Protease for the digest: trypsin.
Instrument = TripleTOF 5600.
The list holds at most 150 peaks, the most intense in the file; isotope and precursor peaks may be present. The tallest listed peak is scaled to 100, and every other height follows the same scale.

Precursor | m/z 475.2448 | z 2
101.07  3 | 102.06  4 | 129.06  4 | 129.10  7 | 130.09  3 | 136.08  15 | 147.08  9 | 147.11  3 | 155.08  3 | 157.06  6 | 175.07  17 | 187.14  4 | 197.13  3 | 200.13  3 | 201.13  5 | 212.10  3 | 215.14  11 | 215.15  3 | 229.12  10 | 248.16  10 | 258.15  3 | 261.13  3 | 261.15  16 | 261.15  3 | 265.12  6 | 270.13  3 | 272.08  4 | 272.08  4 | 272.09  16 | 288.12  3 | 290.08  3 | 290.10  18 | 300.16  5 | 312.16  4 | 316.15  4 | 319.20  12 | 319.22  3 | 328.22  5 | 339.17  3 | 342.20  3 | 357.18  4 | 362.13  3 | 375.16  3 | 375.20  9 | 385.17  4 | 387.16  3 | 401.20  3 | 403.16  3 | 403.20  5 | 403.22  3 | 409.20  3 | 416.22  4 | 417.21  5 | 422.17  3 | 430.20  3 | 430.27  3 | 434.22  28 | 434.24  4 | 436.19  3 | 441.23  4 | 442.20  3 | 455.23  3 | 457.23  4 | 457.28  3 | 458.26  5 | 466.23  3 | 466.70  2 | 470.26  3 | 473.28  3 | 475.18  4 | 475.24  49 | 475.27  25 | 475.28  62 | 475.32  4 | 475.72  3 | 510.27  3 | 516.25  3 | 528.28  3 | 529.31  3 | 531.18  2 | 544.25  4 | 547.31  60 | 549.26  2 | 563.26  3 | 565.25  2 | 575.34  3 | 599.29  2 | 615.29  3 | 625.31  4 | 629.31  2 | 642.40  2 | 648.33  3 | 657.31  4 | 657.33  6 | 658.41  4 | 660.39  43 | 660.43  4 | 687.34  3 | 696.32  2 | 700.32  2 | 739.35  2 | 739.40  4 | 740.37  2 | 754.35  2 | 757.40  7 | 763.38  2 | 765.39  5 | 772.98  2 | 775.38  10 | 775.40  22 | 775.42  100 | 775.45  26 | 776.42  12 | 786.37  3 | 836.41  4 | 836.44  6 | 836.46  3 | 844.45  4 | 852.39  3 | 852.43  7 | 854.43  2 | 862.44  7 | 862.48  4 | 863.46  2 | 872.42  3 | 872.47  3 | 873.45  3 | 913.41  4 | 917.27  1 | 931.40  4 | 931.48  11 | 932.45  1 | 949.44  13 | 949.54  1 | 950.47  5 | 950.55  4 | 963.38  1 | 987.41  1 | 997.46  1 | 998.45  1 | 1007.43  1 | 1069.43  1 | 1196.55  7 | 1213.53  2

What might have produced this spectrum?
SSDILDATK
Est. probability: 99%

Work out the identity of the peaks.
129.10 y1-H2O, 130.09 y1-NH3, 147.08 a2, 147.11 y1, 157.06 b2-H2O, 175.07 b2, 229.12 DI internal, 248.16 y2, 272.09 b3-H2O, 288.12 DAT internal, 290.10 b3, 316.15 SDI internal, 319.20 y3, 342.20 DIL internal, 385.17 b4-H2O, 401.20 LDAT internal, 416.22 y4-H2O, 417.21 y4-NH3, 434.22 y4, 457.23 DILD internal, 475.24 parent 2+, 529.31 y5-H2O, 547.31 y5, 660.39 y6, 775.42 y7, 844.45 y8-H2O

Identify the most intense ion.
Peak at m/z 775.42, assigned y7: the last 7 residues (DILDATK), charge 1+.

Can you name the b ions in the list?
b2 and b3.

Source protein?
Alpha/beta hydrolase fold-3 domain-containing protein (A0AAF5D0D7), residues 290 to 298 (not unique: other genes encoding it, 2).